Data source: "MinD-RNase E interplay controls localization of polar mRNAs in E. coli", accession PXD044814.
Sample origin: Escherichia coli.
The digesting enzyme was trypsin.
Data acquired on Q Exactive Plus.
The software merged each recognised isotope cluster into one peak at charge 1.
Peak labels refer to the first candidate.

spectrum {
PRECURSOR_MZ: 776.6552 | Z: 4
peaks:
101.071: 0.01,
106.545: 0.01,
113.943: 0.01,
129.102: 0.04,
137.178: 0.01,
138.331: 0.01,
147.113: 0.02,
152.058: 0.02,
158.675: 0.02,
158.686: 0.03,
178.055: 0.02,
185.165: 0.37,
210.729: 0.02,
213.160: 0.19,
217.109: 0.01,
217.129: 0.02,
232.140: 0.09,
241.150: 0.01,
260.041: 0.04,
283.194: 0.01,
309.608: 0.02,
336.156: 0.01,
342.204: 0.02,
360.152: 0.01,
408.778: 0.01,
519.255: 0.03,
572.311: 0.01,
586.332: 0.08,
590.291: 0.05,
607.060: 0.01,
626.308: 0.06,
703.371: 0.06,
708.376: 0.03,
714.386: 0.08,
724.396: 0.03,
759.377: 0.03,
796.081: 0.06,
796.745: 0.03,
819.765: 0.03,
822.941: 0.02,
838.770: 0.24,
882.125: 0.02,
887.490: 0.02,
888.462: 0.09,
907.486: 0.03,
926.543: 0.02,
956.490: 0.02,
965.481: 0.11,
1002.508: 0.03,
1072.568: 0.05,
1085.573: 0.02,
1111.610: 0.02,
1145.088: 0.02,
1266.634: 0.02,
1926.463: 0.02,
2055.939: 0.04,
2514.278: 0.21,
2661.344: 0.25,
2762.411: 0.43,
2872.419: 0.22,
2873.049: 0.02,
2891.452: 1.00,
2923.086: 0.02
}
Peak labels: {"101.07": "immonium Q", "185.17": "a2", "213.16": "b2", "232.14": "y2", "342.20": "b3", "519.26": "y5", "572.31": "b5-H2O", "586.33": "y18³⁺", "590.29": "y6", "703.37": "y7", "708.38": "y15²⁺", "796.08": "y25³⁺", "819.77": "y26³⁺", "838.77": "b26³⁺", "887.49": "y9", "907.49": "y19²⁺", "1072.57": "y11", "1085.57": "y23²⁺", "2514.28": "b26", "2661.34": "y28", "2762.41": "y29", "2872.42": "b30", "2891.45": "y30"}
Top candidate: VIETFGASEGGNKGIDIAGSKGQAIIATADGR, 90%
Modified residues: none
Chemical formula: C132H219N39O47
Theoretical neutral mass: 3102.5946 Da
Precursor mass error: -0.9 ppm
Explained intensity: 77%
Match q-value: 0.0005
Taxon: Escherichia coli
Precursor neutral mass: 3102.592 Da